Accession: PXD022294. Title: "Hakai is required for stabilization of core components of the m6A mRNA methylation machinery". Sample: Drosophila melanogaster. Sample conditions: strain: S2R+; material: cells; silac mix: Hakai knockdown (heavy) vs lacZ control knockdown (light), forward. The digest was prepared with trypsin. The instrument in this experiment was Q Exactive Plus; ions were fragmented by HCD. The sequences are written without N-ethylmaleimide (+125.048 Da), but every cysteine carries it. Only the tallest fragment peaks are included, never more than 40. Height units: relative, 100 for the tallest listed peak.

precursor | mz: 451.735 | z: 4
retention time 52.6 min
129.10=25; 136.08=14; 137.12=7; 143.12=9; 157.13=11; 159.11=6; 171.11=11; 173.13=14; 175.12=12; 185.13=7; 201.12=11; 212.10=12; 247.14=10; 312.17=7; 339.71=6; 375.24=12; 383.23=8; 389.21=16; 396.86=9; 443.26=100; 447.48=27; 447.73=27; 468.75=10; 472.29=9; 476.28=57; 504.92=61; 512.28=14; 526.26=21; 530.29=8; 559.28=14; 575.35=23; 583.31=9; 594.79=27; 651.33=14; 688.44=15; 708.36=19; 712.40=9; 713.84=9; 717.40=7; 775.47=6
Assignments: 175.12 y1 | 339.71 y5^2 | 468.75 y7^2 | 526.26 y8^2 | 594.79 y9^2 | 396.86 y9^3 | 651.33 y10^2 | 708.36 y11^2 | 504.92 y12^3 | 559.28 y13^3 | 447.48 precursor-17^4 | 136.08 imm Y | 447.73 precursor-17^4 iso1
What it could be:
1. KYPNIHDEEYALRR	99%
Bonds covered: 9 of 13 | From protein: asparaginase (CG-6428, Q9W4N6) | Organism: Drosophila melanogaster | Residues whose order the peaks leave open: Y10-R13